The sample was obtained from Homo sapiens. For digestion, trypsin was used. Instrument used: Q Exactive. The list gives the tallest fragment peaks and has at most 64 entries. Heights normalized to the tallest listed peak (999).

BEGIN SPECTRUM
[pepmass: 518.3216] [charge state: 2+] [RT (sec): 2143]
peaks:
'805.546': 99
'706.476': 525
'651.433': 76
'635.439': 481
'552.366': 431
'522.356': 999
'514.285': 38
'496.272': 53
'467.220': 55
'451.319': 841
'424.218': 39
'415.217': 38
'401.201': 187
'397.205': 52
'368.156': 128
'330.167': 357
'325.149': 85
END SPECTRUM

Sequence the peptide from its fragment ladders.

The precursor ion (m/z 518.3216, charge 2+) has a neutral mass of 1034.629 Da.

From the C-terminus, the y series, with water plus one proton (19.018) as its origin:
y1 451.319: +432.301 = K(+304.21)
y2 522.356: +71.037 = A
y3 635.439: +113.083 = L/I
y4 706.476: +71.037 = A
y5 805.546: +99.070 = V
End of the y ladder to MH+: 230.09 = a gap that could be E + T, or M + V

The b series goes from the N-terminus, and its starting value is a proton (1.007):
b 330.167: +329.160 = an unread stretch
b 401.201: +71.034 = A
b 514.285: +113.084 = L/I
Remaining mass between the last b ion and MH+ - H2O: 503.34 = a gap that could be A + K(+304.21)

These steps get as far as [230.09 Da]VALAK[+304.2071], leaving the gaps open. Leu and Ile weigh the same, so both are written L.

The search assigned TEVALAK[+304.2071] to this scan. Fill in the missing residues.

Gap 230.09 -> TE (230.090)
The peptide's calculated mass is 1034.630 Da.

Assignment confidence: confident
Peak identities: y1 451.319, y2 522.356, y3 635.439, y4 706.476, y5 805.546, b3 330.167, b4 401.201, b5 514.285, b5-H2O 496.272